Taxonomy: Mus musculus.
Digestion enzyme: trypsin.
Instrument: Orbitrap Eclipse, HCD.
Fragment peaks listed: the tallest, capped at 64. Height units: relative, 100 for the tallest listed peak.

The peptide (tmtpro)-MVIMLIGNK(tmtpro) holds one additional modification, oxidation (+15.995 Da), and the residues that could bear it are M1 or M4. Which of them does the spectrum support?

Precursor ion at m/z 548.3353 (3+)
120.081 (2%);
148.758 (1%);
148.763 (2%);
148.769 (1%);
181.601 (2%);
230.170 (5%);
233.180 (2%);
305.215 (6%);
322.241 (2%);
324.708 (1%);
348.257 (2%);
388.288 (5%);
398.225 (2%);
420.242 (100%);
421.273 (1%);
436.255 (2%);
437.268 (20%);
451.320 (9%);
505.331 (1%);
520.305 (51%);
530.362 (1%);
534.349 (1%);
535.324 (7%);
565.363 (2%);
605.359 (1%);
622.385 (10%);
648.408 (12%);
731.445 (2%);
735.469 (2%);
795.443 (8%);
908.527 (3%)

The modification is on M4: (tmtpro)-MVIM(ox)LIGNK(tmtpro). Placement on M4 fits b1 at 436.255, b2 at 535.324 and b3 at 648.408; placement on M1 does not.

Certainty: 0.99
Peak identities:
305.215: cleaved tag
436.255: b1
451.320: y1
535.324: b2
565.363: y2
605.359: y3-NH3
622.385: y3
648.408: b3
731.445: b4-CH4SO
735.469: y4
795.443: b4
908.527: b5